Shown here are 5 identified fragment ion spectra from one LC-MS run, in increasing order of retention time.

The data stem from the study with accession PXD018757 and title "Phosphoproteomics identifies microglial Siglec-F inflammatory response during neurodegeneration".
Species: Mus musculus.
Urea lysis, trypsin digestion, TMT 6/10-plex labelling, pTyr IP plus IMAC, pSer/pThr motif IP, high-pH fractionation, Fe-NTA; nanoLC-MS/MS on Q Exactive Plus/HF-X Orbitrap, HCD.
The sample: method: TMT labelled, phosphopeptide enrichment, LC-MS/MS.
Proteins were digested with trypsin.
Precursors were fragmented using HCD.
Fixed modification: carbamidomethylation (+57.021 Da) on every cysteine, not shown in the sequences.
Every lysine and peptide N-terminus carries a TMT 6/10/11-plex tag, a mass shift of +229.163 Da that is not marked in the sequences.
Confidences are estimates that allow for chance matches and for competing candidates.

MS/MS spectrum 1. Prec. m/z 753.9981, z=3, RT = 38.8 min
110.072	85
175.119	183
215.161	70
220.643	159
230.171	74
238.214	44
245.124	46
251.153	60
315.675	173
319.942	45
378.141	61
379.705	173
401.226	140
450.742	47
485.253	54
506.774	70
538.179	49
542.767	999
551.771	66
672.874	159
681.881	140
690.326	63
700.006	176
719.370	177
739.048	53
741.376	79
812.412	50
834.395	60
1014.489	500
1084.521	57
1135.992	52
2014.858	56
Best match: RDEQAAS(+79.97)DPM(+15.99)DQETVSR (very strong, 99%)
Elemental formula: C83[13C]4H144N26[15N]O39PS
Protein's organism: Mus musculus
Order not shown by the fragments: R1-D2, S7-M10, Q12-S16
Matched peaks:
- 175.119: y1
- 719.370: y6
- 834.395: y7
- 251.153: b2++
- 315.675: b3++
- 379.705: b4++
- 450.742: b6++
- 245.124: y2-NH3
- 1014.489: y9-CH4SO
- 741.376: b4-NH3
- 812.412: b5-NH3
- 485.253: b7-H3PO4++
- 1084.521: b8-H3PO4
- 542.767: b8-H3PO4++
- 230.171: cleaved tag

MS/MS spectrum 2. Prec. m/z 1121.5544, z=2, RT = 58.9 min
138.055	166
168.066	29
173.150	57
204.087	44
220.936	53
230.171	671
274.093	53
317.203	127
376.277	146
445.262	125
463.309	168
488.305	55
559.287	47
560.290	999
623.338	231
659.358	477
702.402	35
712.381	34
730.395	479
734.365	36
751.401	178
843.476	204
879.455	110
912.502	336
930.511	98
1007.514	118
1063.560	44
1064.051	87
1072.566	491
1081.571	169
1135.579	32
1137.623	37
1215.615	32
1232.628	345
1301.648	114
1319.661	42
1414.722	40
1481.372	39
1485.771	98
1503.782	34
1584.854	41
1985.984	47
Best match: SQDVAIS(+79.97)PQQQQCSK (very strong, 99%)
Elemental formula: C84[13C]8H155N24[15N]2O34PS
Protein's organism: Mus musculus
Order not shown by the fragments: none
Matched peaks:
- 376.277: y1
- 463.309: y2
- 623.338: y3
- 751.401: y4
- 879.455: y5
- 1007.514: y6
- 1135.579: y7
- 1232.628: y8
- 317.203: b1
- 445.262: b2
- 560.290: b3
- 659.358: b4
- 730.395: b5
- 843.476: b6
- 734.365: y4-NH3
- 559.287: y7-H2O++
- 1301.648: y9-H3PO4
- 1414.722: y10-H3PO4
- 1485.771: y11-H3PO4
- 712.381: b5-H2O
- 912.502: b7-H3PO4
- 1137.623: b9-H3PO4
- 702.402: a5
- 1072.566: parent-H3PO4++
- 230.171: cleaved tag

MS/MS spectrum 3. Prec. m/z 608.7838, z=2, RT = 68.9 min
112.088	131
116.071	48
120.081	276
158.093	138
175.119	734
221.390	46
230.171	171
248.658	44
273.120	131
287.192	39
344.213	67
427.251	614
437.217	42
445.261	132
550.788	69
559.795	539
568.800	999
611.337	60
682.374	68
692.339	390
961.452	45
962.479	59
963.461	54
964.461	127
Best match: GGT(+79.97)PSAFDR (very strong, 98%)
Elemental formula: C46[13C]4H79N13[15N]O19P
Order not shown by the fragments: P4-A6, F7-D8
Matched peaks:
- 175.119: y1
- 437.217: y3
- 692.339: y6
- 287.192: b1
- 344.213: b2
- 158.093: y1-NH3
- 273.120: y2-NH3
- 427.251: b3-H3PO4
- 611.337: b5-H3PO4
- 682.374: b6-H3PO4
- 559.795: parent-H3PO4++
- 112.088: immonium R-NH3
- 120.081: immonium F
- 230.171: cleaved tag

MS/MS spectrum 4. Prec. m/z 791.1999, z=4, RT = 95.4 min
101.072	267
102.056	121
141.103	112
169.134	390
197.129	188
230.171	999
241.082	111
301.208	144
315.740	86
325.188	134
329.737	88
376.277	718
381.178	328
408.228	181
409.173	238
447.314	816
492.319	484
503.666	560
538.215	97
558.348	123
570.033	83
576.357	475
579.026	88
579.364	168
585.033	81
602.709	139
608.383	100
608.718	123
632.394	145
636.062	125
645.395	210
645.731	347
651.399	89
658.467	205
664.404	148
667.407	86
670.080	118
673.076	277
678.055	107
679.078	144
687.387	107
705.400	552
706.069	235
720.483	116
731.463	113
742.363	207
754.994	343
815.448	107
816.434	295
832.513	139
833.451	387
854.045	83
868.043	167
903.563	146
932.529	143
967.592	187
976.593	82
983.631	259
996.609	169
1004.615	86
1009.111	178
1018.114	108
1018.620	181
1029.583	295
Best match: AKPLDVKS(+79.97)PEAQTPVQEEAK (very strong, 99%)
Elemental formula: C126[13C]16H238N29[15N]4O44P
Protein's organism: Mus musculus
Order not shown by the fragments: P3-D5, V6-K7, S8-Q12
Matched peaks:
- 376.277: y1
- 447.314: y2
- 576.357: y3
- 705.400: y4
- 833.451: y5
- 932.529: y6
- 1029.583: y7
- 301.208: b1
- 658.467: b2
- 329.737: b2++
- 983.631: b5
- 492.319: b5++
- 720.483: b7++
- 678.055: b12+++
- 558.348: y3-H2O
- 687.387: y4-H2O
- 815.448: y5-H2O
- 816.434: y5-NH3
- 408.228: y5-H2O++
- 754.994: b8-H3PO4++
- 868.043: b10-H3PO4++
- 903.563: b11-H3PO4++
- 967.592: b12-H3PO4++
- 1018.114: b13-H3PO4++
- 169.134: internal-PV-CO
- 197.129: internal-PV
- 325.188: internal-PVQ
- 101.072: immonium Q
- 102.056: immonium E
- 230.171: cleaved tag
- 1018.620: b13-H3PO4++ isotope

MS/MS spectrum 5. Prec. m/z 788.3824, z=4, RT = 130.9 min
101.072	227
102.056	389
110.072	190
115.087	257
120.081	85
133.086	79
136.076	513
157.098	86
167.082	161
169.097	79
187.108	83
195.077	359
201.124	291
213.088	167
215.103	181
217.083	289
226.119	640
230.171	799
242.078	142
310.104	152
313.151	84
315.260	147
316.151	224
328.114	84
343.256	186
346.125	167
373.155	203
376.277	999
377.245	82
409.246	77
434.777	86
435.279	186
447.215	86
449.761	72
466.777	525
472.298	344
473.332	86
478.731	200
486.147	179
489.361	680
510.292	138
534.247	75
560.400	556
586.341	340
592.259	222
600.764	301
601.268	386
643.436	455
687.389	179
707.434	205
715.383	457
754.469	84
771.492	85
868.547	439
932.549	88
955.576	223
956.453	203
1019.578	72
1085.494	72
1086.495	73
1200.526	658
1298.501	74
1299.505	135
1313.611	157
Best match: LENEGS(+79.97)DEDIETDVLYSPQM(+15.99)ALK (very strong, 99%)
Elemental formula: C126[13C]8H215N28[15N]2O52PS
Protein's organism: Mus musculus
Order not shown by the fragments: G5-D9, I10-Y16, P18-Q19
Matched peaks:
- 376.277: y1
- 489.361: y2
- 560.400: y3
- 707.434: y4
- 932.549: y6
- 466.777: y6++
- 1019.578: y7
- 510.292: y7++
- 343.256: b1
- 472.298: b2
- 586.341: b3
- 715.383: b4
- 1298.501: b9
- 643.436: y4-CH4SO
- 771.492: y5-CH4SO
- 868.547: y6-CH4SO
- 434.777: y6-CH4SO++
- 955.576: y7-CH4SO
- 956.453: b7-H3PO4
- 1085.494: b8-H3PO4
- 1200.526: b9-H3PO4
- 1313.611: b10-H3PO4
- 315.260: a1
- 687.389: a4
- 187.108: internal-DV-CO
- 215.103: internal-DV
- 217.083: internal-TD
- 226.119: internal-PQ
- 313.151: internal-SPQ
- 316.151: internal-TDV
- 328.114: internal-ETD-H2O
- 346.125: internal-ETD
- 373.155: internal-PQM(+15.99)
- 101.072: immonium Q
- 102.056: immonium E
- 136.076: immonium Y
- 230.171: cleaved tag
- 1086.495: b8-H3PO4 isotope